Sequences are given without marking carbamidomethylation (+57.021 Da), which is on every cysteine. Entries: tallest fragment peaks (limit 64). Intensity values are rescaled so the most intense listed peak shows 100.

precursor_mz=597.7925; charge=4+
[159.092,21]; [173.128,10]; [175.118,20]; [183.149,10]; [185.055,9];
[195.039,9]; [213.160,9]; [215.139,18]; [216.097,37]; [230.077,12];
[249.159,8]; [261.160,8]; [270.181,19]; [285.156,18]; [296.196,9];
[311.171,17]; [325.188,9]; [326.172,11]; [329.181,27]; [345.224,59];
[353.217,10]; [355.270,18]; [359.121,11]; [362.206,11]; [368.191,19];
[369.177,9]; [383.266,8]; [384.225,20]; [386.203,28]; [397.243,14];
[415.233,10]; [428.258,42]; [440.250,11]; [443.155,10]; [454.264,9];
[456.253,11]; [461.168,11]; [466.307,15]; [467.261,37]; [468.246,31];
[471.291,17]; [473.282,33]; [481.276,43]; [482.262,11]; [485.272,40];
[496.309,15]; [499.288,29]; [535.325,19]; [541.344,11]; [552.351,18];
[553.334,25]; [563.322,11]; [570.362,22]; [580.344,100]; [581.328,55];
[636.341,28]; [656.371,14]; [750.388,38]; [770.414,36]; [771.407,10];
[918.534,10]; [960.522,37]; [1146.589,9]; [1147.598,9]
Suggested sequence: DNEFTSKPWHWPINYQGLR
P(correct): 0.99
Modified residues: none
Chemical formula: C111H154N30O30
Monoisotopic mass: 2387.1447 Da
Species: Homo sapiens
Precursor neutral mass: 2387.141 Da
Residues the ladder does not order: D1-N2, F4-W11, P12-I13, G17-L18
Fragment annotation:
175.118 → y1
345.224 → y3
473.282 → y4
636.341 → y5
750.388 → y6
960.522 → y8
230.077 → b2
359.121 → b3
456.253 → y4-NH3
325.188 → internal PIN
159.092 → imm. W

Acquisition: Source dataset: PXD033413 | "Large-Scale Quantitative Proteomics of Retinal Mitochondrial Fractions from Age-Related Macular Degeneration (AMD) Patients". The origin of the sample is Homo sapiens. Sample conditions: material: retinal pigment epithelium, organelle-enriched fraction; clinical group: early AMD (Minnesota Grading System stage 2). Protein cleavage by trypsin. The spectra were recorded on Orbitrap Fusion Lumos.